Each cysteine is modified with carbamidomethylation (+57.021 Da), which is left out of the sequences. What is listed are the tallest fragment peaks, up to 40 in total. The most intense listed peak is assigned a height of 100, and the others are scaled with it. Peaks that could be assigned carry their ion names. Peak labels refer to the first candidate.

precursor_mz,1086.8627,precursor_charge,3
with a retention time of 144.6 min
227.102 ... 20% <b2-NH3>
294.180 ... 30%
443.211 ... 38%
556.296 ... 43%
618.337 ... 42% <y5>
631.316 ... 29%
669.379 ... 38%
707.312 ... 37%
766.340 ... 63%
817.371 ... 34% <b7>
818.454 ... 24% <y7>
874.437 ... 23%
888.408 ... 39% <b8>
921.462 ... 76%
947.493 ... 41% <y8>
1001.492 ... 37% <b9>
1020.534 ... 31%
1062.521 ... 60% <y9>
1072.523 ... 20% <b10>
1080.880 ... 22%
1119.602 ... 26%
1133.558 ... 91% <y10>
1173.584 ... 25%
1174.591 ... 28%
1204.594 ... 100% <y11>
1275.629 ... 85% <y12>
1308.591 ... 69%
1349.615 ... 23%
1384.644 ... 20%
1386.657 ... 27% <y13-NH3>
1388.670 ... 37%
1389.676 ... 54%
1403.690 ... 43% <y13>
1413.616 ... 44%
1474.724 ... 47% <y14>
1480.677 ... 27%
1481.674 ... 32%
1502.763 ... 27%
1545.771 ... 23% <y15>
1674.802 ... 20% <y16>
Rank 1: DKEEMALALAQQQQEAAQAAADETVAQMIR
Conf.: 0.99
Monoisotopic mass: 3257.5656 Da
Bonds covered: 15 of 29
Organism: Sparus aurata
Observed mass: 3257.566 Da
Residues whose order the peaks leave open: D1-L7, T24-V25, A26-R30

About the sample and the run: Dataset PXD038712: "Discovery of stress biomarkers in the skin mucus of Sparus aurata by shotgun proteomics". The sample is from Sparus aurata. Experimental condition: material: skin mucus; treatment: hypoxia. Proteins were cut into peptides with trypsin. Instrument: Q Exactive.